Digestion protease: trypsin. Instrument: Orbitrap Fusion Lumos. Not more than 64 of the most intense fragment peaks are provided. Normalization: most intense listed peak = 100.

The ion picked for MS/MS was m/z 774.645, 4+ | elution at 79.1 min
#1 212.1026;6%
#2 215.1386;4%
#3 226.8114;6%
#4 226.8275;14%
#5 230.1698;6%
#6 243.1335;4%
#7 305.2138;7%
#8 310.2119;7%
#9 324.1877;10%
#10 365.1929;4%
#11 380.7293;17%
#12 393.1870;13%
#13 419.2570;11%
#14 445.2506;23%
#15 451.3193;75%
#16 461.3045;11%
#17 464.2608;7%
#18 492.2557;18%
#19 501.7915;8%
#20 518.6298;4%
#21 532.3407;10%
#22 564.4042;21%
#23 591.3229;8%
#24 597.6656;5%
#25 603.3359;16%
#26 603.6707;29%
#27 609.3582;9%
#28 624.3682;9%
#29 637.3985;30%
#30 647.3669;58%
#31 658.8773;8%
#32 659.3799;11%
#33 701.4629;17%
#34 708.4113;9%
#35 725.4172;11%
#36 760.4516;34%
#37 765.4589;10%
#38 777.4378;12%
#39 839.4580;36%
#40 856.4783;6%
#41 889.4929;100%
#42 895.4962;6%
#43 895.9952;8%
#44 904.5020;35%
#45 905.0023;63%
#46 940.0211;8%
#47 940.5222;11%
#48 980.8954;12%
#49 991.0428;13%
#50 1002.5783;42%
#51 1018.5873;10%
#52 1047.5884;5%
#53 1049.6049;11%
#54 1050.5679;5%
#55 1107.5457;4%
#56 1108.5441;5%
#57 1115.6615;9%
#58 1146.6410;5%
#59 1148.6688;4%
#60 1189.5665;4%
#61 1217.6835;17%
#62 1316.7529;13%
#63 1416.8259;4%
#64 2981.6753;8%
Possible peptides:
* [TMTpro]-GVYTNPNYGDEGYAAAVGGGLQWK[TMTpro]	0.90
Modifications: a TMTpro tag on the N-terminus and a TMTpro tag on K24
Share of listed intensity explained: 20%
Bonds covered: 9 of 23
What each peak is: 305.2138 -> intact tag; 451.3193 -> y1; 461.3045 -> b2; 624.3682 -> b3; 637.3985 -> y2; 725.4172 -> b4; 765.4589 -> y3; 839.4580 -> b5; 1049.6049 -> y7; 1148.6688 -> y8
Probably mixed in: [TMTpro]-NIDIELITAPGTHVVAQTTDHIK[TMTpro] (4+, m/z 774.44): 532.3407 -> b2; 564.4042 -> y2; 647.3669 -> b3; 701.4629 -> y3; 760.4516 -> b4; 889.4929 -> b5; 1002.5783 -> b6; 1018.5873 -> y6; 1115.6615 -> b7; 1146.6410 -> y7; 1217.6835 -> y8; 1316.7529 -> y9